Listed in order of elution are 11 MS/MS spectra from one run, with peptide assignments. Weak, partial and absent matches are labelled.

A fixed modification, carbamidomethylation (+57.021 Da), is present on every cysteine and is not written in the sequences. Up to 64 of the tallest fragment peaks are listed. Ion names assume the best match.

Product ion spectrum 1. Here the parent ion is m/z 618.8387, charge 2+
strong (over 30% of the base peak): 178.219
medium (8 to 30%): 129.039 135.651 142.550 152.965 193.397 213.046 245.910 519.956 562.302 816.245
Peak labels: y5 (562.302)
Sequence: VYLK(gg)GRSGDK (prob. 30%) / VYLKGRSGDK(gg) (prob. 10%)
These differ only in where the modification sits.

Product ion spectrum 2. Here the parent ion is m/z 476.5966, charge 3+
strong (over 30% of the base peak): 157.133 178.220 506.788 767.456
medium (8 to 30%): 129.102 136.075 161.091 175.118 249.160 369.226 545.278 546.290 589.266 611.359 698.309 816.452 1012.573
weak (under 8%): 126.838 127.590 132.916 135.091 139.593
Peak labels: no assignments
Sequence: no confident match

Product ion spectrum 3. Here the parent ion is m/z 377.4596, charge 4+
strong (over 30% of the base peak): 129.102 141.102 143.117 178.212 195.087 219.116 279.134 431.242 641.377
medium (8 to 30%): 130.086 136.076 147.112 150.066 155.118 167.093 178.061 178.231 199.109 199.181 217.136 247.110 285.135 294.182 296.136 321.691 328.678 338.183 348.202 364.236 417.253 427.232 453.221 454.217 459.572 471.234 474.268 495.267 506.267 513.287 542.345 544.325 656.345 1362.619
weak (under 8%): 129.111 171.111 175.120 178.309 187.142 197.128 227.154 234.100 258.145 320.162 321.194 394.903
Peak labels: y1 (147.112); y2 (294.182); y3 (431.242); y4 (544.325); y5 (641.377); y5(2+) (321.194); y10(3+) (427.232); b2 (171.111); y1-H2O (129.102); y1-NH3 (130.086); a2 (143.117); internal GHT (296.136); internal PLH (348.202)
Sequence: GIGHTTGK(gg)PLHFK (prob. 98%)

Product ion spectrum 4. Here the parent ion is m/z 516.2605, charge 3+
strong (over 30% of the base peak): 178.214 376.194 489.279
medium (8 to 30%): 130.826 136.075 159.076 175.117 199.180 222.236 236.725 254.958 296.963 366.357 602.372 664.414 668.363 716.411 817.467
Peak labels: y1 (175.117); y3 (376.194); y4 (489.279); y5 (602.372); y6 (716.411); a2 (159.076)
Sequence: DAK(gg)ECLNLLSNR (prob. 90%)

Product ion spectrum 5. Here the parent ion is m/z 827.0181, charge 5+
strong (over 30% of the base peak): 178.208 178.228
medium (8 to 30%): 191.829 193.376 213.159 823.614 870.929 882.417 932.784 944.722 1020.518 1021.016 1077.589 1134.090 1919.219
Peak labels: no assignments
Sequence: unassigned

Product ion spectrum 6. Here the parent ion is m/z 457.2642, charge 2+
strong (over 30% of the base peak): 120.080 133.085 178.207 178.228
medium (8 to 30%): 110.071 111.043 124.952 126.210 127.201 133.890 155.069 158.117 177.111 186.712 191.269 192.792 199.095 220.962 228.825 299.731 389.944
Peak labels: no assignments
Sequence: unidentified

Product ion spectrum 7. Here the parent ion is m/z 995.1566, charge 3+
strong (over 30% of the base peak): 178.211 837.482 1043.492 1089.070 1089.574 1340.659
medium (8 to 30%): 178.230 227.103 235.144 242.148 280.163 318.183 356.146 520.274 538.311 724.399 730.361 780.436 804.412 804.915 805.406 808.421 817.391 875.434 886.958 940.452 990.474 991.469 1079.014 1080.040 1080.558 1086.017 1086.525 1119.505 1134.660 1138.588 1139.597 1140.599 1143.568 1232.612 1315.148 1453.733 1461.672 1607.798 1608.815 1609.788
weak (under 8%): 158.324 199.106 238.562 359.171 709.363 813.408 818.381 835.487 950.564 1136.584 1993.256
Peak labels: y7 (875.434); y8 (990.474); y9 (1119.505); y10 (1232.612); y12 (1461.672); y17(2+) (1086.017); b3 (242.148); y8+i (991.469); y17(2+)+i (1086.525)
Sequence: AGINPFNVPEK(gg)QLNDIEDCDLNVVR (prob. 90%)

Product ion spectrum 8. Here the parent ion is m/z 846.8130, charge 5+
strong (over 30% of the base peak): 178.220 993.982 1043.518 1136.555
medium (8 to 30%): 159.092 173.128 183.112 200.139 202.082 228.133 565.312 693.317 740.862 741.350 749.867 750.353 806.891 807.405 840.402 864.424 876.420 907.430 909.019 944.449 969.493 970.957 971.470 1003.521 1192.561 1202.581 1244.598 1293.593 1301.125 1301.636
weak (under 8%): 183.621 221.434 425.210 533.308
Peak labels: no assignments
Sequence: no reliable match

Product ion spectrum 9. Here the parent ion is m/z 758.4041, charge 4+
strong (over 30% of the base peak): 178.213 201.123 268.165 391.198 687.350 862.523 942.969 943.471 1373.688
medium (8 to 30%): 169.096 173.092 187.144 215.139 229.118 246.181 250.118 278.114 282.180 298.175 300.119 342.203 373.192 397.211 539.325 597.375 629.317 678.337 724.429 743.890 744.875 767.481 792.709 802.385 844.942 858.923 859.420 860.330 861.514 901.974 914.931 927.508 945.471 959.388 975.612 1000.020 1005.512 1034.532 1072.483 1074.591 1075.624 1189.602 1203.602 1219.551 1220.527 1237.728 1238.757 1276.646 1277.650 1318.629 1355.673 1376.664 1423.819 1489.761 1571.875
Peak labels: no assignments
Sequence: no reliable match

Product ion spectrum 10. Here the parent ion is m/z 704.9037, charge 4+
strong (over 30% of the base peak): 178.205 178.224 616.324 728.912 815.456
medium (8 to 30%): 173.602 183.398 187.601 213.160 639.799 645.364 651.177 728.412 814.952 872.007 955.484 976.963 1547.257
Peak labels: no assignments
Sequence: none found

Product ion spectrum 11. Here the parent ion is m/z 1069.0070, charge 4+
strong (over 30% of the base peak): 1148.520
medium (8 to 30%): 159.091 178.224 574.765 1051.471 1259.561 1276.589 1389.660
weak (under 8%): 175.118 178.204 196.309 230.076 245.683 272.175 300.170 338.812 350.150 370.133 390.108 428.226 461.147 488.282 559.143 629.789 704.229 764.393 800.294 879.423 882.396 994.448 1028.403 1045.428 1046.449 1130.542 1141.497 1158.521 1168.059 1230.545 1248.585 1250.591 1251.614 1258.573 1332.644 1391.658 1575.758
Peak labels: no assignments
Sequence: unassigned

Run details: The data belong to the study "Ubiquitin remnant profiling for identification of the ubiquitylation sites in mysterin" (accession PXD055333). Sample species: Homo sapiens. Peptides were generated by digestion with trypsin. Spectra from Orbitrap Fusion Lumos, fragmentation method HCD.